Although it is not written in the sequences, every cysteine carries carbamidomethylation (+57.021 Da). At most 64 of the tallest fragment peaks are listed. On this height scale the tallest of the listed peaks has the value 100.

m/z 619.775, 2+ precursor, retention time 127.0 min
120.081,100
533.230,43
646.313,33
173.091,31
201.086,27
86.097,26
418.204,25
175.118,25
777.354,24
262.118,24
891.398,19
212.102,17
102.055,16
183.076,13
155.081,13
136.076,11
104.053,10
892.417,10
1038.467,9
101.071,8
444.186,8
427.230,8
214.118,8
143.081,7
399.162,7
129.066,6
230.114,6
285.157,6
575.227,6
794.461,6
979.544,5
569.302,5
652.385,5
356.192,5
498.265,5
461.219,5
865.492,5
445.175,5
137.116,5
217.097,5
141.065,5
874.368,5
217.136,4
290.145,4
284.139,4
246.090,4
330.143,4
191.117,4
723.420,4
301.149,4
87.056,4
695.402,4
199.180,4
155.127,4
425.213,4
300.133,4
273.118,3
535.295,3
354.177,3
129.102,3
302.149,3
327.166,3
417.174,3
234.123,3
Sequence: EAFNMIDQN[Deamidated]R
Confidence: 0.98
Calculated mass: 1237.5397 Da | Intensity explained: 69% | Bond coverage: 8 of 9 | Order not fixed by the main ion series: E1-A2
Labelled peaks:
120.081,100 (imm F)
533.230,43 (y_4)
646.313,33 (y_5)
173.091,31 (a_2)
201.086,27 (b_2)
86.097,26 (imm L/I)
418.204,25 (y_3)
175.118,25 (y_1)
777.354,24 (y_6)
262.118,24 (int(FN))
891.398,19 (y_7)
212.102,17 (?)
102.055,16 (a_1)
183.076,13 (b_2-H2O)
155.081,13 (?)
136.076,11 (?)
104.053,10 (imm M)
892.417,10 (?)
1038.467,9 (y_8)
101.071,8 (imm Q)
444.186,8 (b_4-H2O)
427.230,8 (?)
214.118,8 (?)
143.081,7 (?)
399.162,7 (?)
129.066,6 (?)
230.114,6 (?)
285.157,6 (?)
575.227,6 (b_5-H2O)
794.461,6 (?)
979.544,5 (?)
569.302,5 (?)
652.385,5 (?)
356.192,5 (?)
498.265,5 (?)
461.219,5 (?)
865.492,5 (?)
445.175,5 (b_4-NH3)
137.116,5 (?)
217.097,5 (?)
141.065,5 (?)
874.368,5 (y_7-NH3)
217.136,4 (?)
290.145,4 (y_2)
284.139,4 (?)
246.090,4 (int(NM))
330.143,4 (b_3-H2O)
191.117,4 (?)
723.420,4 (?)
301.149,4 (?)
87.056,4 (imm N)
695.402,4 (?)
199.180,4 (?)
155.127,4 (?)
425.213,4 (?)
300.133,4 (?)
273.118,3 (y_2-NH3)
535.295,3 (?)
354.177,3 (?)
129.102,3 (?)
302.149,3 (?)
327.166,3 (?)
417.174,3 (?)
234.123,3 (int(FN-CO))

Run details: The biological source of the sample is Homo sapiens. Experimental condition: method: SILAC spike-in standard, Q Exactive LC-MS/MS. The sample was digested using trypsin. The fragmentation method was HCD.